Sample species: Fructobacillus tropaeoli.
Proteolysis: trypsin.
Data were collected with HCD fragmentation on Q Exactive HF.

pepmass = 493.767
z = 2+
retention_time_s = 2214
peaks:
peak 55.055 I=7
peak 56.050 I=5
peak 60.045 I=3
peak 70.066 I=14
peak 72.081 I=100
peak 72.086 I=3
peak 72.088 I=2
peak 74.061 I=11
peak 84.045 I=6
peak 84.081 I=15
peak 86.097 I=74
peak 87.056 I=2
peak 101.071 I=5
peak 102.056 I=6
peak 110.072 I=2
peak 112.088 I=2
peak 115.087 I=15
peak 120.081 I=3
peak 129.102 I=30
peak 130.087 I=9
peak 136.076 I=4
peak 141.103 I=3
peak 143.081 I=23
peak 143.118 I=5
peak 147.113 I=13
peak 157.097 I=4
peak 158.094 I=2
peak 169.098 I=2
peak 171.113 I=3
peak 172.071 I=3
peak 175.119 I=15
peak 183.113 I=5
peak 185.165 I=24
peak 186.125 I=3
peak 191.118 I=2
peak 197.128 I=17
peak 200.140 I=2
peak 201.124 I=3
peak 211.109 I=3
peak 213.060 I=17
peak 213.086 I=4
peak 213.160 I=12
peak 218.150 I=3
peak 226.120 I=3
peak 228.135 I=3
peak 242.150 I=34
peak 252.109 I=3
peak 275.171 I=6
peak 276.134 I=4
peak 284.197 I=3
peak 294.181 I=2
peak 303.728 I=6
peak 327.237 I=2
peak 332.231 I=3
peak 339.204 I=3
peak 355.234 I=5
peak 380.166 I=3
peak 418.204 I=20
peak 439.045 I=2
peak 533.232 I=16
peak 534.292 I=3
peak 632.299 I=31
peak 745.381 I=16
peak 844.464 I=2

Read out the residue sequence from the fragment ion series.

The precursor is at m/z 493.767, its charge is 2+, and its neutral mass is 985.519 Da.

From a start of water plus a proton (19.018), the y ions read from the C-terminal end:
y1 175.119: +156.101 = R
y3 418.204: +243.085 = a gap that may be D + Q, or E + N, or G + W (this step gives no order)
y4 533.232: +115.028 = D
y5 632.299: +99.067 = V
y6 745.381: +113.082 = L/I
Taking the last y ion from MH+ leaves 241.15 = a gap that may be L/I + Q (this step gives no order)

Stepping through the b ions from the N-terminus, beginning from a proton (1.007):
b2 143.081: +142.074 = maybe A + A
b3 242.150: +99.069 = V
b4 355.234: +113.084 = L/I

Sequence with mass gaps: [gap 142.074]VLVD[gap 243.085]R. L is written for L/I.

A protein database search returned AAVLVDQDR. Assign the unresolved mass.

The gap of 142.074 is AA, calculated 142.074.
The gap of 243.085 is QD, calculated 243.086.
The whole peptide comes to 985.519 Da, against 985.519 measured.

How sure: 0.99
Explained peaks: V immonium (72.081), Q-NH3 immonium (84.045), L/I immonium (86.097), Q immonium (101.071), R-NH3 immonium (112.088), a2 (115.087), b2 (143.081), int. AV-CO (143.118), y1-NH3 (158.094), int. AV (171.113), y1 (175.119), int. VL-CO (185.165), int. VL (213.160), b3 (242.150), int. AVL (284.197), a4 (327.237), b4 (355.234), y3 (418.204), y4 (533.232), y5 (632.299), y6 (745.381)